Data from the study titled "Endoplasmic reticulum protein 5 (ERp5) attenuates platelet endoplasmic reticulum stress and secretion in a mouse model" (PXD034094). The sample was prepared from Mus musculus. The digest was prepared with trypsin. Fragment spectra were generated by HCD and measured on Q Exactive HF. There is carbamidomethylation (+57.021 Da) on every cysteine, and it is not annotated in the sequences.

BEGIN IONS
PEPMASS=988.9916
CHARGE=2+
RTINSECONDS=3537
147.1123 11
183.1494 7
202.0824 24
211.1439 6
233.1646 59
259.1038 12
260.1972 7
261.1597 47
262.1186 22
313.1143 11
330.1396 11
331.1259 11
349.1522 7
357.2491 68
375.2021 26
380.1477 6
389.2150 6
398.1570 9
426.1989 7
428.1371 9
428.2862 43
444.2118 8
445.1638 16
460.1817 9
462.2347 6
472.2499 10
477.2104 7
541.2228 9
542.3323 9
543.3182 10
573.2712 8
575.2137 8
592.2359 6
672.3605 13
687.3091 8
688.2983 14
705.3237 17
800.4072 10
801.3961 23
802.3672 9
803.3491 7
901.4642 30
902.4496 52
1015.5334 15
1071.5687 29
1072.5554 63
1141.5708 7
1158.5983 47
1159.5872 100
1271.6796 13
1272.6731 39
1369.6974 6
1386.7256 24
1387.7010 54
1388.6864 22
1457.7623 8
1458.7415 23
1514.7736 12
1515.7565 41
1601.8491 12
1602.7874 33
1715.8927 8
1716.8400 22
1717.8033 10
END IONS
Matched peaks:
y1: 147.1123
int(PL-CO): 183.1494
int(NS): 202.0824
int(PL): 211.1439
a2: 233.1646
int(NSG): 259.1038
y2: 260.1972
b2: 261.1597
int(FN): 262.1186
int(NSGA): 330.1396
int(SGAD): 331.1259
int(FNS): 349.1522
y3: 357.2491
b3: 375.2021
y4: 428.2862
b4: 462.2347
y5: 543.3182
b6-NH3: 573.2712
y6: 672.3605
b7-H2O: 687.3091
b7-NH3: 688.2983
b7: 705.3237
b8-H2O: 800.4072
y7: 801.3961
y8: 902.4496
y9: 1015.5334
y10: 1072.5554
y11-H2O: 1141.5708
b12-H2O: 1158.5983
y11: 1159.5872
y12: 1272.6731
y13-H2O: 1369.6974
y13: 1387.7010
y14: 1458.7415
y15: 1515.7565
y16: 1602.7874
y17: 1716.8400
b17: 1717.8033
Peptide candidates:
* IFNSGADLSGITEEN[+0.9840]APLK, confident
Mods: deamidation on N15 | Theoretical neutral mass: 1975.9739 Da | Precursor mass error: -2.6 ppm | Intensity explained: 76% | Backbone bonds with an ion: 17 of 18 | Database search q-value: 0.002 | Precursor neutral mass: 1975.969 Da